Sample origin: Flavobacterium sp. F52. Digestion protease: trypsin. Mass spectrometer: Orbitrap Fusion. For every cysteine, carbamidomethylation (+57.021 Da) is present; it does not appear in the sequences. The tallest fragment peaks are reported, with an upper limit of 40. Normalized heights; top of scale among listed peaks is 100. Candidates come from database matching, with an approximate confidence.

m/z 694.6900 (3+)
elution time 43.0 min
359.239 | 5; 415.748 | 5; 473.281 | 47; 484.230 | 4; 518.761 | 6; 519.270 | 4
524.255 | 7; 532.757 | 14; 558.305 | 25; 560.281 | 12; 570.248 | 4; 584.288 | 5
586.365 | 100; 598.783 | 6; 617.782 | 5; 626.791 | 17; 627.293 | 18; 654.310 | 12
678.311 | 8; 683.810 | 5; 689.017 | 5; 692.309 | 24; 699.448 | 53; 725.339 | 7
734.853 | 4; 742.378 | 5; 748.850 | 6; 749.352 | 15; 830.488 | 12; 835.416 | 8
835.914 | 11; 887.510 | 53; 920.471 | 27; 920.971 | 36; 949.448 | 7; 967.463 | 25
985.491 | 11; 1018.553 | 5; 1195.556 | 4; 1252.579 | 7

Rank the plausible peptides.
LEGIWHSGSPMGMIINAIR (confident)

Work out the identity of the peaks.
| m/z | ion |
|---|---|
| 359.239 | y3 |
| 473.281 | y4 |
| 586.365 | y5 |
| 699.448 | y6 |
| 830.488 | y7 |
| 415.748 | y7++ |
| 887.510 | y8 |
| 1018.553 | y9 |
| 558.305 | y10++ |
| 742.378 | y14++ |
| 835.416 | y15++ |
| 920.471 | y17++ |
| 967.463 | b9 |
| 484.230 | b9++ |
| 532.757 | b10++ |
| 1195.556 | b11 |
| 1252.579 | b12 |
| 626.791 | b12++ |
| 692.309 | b13++ |
| 748.850 | b14++ |
| 949.448 | b9-H2O |
| 617.782 | b12-H2O++ |
| 689.017 | parent-NH3+++ |
| 627.293 | b12++ M+1 |
| 835.914 | y15++ M+1 |
| 920.971 | y17++ M+1 |

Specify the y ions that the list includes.
y3, y4, y5, y6, y7, y8, y9, y10, y14, y15 and y17.

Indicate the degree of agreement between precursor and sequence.
Using the theoretical m/z of 694.6923, one obtains an error of -3.3 ppm.